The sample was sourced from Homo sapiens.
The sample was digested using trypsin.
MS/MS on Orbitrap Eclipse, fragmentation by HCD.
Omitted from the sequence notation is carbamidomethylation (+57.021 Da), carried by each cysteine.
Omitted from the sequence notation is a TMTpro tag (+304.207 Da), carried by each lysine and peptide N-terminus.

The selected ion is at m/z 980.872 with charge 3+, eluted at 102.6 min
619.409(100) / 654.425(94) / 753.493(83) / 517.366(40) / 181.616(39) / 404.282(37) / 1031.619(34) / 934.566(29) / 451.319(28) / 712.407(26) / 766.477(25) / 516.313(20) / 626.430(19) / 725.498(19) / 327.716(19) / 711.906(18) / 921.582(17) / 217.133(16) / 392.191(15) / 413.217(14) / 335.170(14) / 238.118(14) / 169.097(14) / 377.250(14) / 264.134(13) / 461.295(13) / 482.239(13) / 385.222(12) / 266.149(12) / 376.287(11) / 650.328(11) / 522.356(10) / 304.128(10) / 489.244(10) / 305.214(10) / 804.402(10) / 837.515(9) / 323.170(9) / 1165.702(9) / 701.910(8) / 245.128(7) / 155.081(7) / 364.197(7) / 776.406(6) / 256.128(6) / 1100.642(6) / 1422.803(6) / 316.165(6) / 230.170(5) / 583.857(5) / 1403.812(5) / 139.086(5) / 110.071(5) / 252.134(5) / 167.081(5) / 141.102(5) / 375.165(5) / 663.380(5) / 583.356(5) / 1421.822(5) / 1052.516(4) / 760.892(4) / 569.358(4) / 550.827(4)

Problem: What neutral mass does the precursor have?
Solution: That works out to 2939.594 Da: (m/z − 1.00728) × 3.

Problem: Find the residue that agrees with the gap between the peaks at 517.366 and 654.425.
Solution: Observed 137.059, residue mass 137.059, matched to histidine (H).

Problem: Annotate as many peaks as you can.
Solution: 110.071 = immonium H, 141.102 = PA-CO internal, 155.081 = PG internal, 169.097 = PA internal, 217.133 = PF-CO internal, 238.118 = PGT-H2O internal, 245.128 = PF internal, 252.134 = PGP internal, 256.128 = PGT internal, 266.149 = PAP internal, 305.214 = tag ion, 316.165 = APF internal, 323.170 = PGPA internal, 327.716 = b3++, 376.287 = a1, 377.250 = b4++, 404.282 = b1, 413.217 = PAPF internal, 451.319 = y1, 461.295 = b6++, 516.313 = y7++, 517.366 = b2, 522.356 = y2, 550.827 = y8-H3PO4++, 583.356 = b8++, 583.857 = b8++ 13C, 619.409 = y3, 626.430 = a3, 654.425 = b3, 663.380 = y11-H3PO4++, 701.910 = b11-H2O++, 711.906 = y12-H3PO4++, 712.407 = y12-H3PO4++ 13C, 725.498 = a4, 753.493 = b4, 760.892 = y12++, 766.477 = y4, 837.515 = y5, 921.582 = b6, 934.566 = y6, 1031.619 = y7, 1100.642 = y8-H3PO4, 1165.702 = b8, 1422.803 = y12-H3PO4

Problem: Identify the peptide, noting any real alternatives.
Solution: VLHVPAPFPGTPGPAS(+79.97)PPAFPAK
How sure: 99%
Other candidates: none in contention

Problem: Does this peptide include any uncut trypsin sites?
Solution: Count: 0.

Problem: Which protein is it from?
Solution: KN motif and ankyrin repeat domain-containing protein 2 (KANK2, Q63ZY3), residues 4 to 26.

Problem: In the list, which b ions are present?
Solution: b1, b2, b3, b4, b6 and b8.